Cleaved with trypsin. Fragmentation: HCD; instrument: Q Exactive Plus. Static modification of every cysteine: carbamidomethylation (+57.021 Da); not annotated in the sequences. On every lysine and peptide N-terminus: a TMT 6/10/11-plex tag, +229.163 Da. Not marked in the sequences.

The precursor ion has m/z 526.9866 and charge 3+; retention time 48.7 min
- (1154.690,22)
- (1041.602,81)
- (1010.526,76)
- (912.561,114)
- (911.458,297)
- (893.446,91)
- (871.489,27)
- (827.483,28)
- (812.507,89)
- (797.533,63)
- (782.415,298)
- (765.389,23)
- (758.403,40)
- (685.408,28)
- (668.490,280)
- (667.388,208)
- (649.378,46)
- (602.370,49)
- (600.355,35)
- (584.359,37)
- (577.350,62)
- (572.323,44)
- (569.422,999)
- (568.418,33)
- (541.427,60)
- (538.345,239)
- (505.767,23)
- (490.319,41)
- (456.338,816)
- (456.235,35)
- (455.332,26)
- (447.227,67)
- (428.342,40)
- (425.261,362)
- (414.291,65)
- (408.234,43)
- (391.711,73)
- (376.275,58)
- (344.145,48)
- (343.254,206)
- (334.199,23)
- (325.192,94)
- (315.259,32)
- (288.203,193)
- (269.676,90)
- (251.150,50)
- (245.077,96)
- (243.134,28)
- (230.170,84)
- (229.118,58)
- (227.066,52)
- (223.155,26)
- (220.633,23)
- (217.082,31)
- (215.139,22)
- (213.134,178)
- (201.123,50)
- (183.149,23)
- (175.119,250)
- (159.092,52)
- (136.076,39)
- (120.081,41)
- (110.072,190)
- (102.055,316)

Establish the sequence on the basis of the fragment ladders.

The precursor at m/z 526.9866, charge 3+, has a neutral mass of 1577.938 Da.

Here is the y series, read from the C-terminus and starting from water plus a proton (19.018):
y1 175.119: +156.101 = R
y2 288.203: +113.084 = L/I
y3 425.261: +137.058 = H
y4 538.345: +113.084 = L/I
y5 667.388: +129.043 = E
y6 782.415: +115.027 = D
y7 911.458: +129.043 = E
y8 1010.526: +99.068 = V
From: last y ion; to: whole peptide (MH+); difference: 568.42 = an open gap

b-ion series, N-terminus onward, starting at 1.007 (a proton):
b1 343.254: +342.247 = L/I with the terminal +229.16
b2 456.338: +113.084 = L/I
b3 569.422: +113.084 = L/I
b4 668.490: +99.068 = V
b5 797.533: +129.043 = E
b6 912.561: +115.028 = D
b7 1041.602: +129.041 = E
b8 1154.690: +113.088 = L/I
From the end of the b ladder to the whole peptide (MH+, less water): 406.24 = an open gap

The assignment is LLIVEDELHIR, and calculation gives its mass as 1577.934 Da. The ladders do not distinguish L from I.

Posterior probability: 0.99
Ion assignments: Imm-E at 102.055, Imm-H at 110.072, y1 at 175.119, internal VE-CO at 201.123, y3++ at 213.134, internal EL-CO at 215.139, internal ED-CO at 217.082, internal LH-CO at 223.155, internal ED-H2O at 227.066, internal VE at 229.118, whole tag at 230.170, internal EL at 243.134, internal ED at 245.077, internal LH at 251.150, y4++ at 269.676, y2 at 288.203, a1 at 315.259, y5-H2O++ at 325.192, y5++ at 334.199, b1 at 343.254, internal VED at 344.145, y6++ at 391.711, y3-NH3 at 408.234, y3 at 425.261, a2 at 428.342, y7-H2O++ at 447.227, y7++ at 456.235, b2 at 456.338, y8++ at 505.767, y4 at 538.345, a3 at 541.427, b3 at 569.422, y5-H2O at 649.378, y5 at 667.388, b4 at 668.490, y6-NH3 at 765.389, y6 at 782.415, b5 at 797.533, y7-H2O at 893.446, y7 at 911.458, b6 at 912.561, y8 at 1010.526, b7 at 1041.602, b8 at 1154.690